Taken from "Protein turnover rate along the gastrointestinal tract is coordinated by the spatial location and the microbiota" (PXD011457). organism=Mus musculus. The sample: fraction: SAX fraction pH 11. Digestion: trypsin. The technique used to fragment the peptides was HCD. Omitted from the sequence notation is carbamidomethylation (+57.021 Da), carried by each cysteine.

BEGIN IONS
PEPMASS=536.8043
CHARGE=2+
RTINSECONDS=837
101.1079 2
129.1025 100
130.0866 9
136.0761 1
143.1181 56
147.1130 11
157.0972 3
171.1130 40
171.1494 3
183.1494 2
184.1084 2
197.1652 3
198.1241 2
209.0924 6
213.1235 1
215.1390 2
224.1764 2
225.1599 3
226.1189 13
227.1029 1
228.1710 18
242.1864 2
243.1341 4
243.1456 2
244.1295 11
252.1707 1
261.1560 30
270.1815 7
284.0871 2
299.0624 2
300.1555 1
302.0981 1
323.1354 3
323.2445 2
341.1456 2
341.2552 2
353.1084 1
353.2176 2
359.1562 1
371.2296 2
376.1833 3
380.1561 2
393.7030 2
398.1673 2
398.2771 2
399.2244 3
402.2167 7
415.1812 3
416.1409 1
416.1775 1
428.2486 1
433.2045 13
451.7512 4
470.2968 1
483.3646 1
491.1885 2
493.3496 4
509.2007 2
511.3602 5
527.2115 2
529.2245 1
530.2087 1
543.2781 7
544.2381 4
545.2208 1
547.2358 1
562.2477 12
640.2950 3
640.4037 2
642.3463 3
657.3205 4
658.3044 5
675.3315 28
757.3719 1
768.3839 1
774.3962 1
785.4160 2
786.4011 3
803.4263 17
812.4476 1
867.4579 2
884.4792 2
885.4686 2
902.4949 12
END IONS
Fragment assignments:
| m/z | ion |
|---|---|
| 101.1079 | imm(K) |
| 129.1025 | y1-H2O |
| 130.0866 | y1-NH3 |
| 143.1181 | a2 |
| 147.1130 | y1 |
| 171.1130 | b2 |
| 215.1390 | int(LE-CO) |
| 228.1710 | int(VK) |
| 242.1864 | a3 |
| 243.1341 | int(LE) |
| 243.1456 | y2-H2O |
| 244.1295 | y2-NH3 |
| 252.1707 | b3-H2O |
| 261.1560 | y2 |
| 270.1815 | b3 |
| 284.0871 | int(EGD-H2O) |
| 300.1555 | int(LEG) |
| 302.0981 | int(EGD) |
| 341.2552 | int(VKL) |
| 353.2176 | int(KLE-H2O) |
| 359.1562 | y3-NH3 |
| 371.2296 | int(KLE) |
| 376.1833 | y3 |
| 393.7030 | y7-NH3++ |
| 398.2771 | b4 |
| 402.2167 | y7++ |
| 415.1812 | int(LEGD) |
| 416.1409 | int(EGDN) |
| 416.1775 | y4-NH3 |
| 428.2486 | int(KLEG) |
| 433.2045 | y4 |
| 451.7512 | y8++ |
| 470.2968 | int(VKLE) |
| 483.3646 | a5 |
| 493.3496 | b5-H2O |
| 511.3602 | b5 |
| 544.2381 | y5-H2O |
| 545.2208 | y5-NH3 |
| 562.2477 | y5 |
| 640.4037 | b6 |
| 657.3205 | y6-H2O |
| 658.3044 | y6-NH3 |
| 675.3315 | y6 |
| 785.4160 | y7-H2O |
| 786.4011 | y7-NH3 |
| 803.4263 | y7 |
| 812.4476 | b8 |
| 884.4792 | y8-H2O |
| 885.4686 | y8-NH3 |
| 902.4949 | y8 |
Proposed sequence: AVVKLEGDNK
Posterior probability: 0.99
Formula: C46H81N13O16
Error: +1.5 ppm
Intensity explained: 84%
Bonds covered: 8 of 9
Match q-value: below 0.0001
Protein match: Fatty acid-binding protein, liver (Fabp1, P12710)
Location: 81-90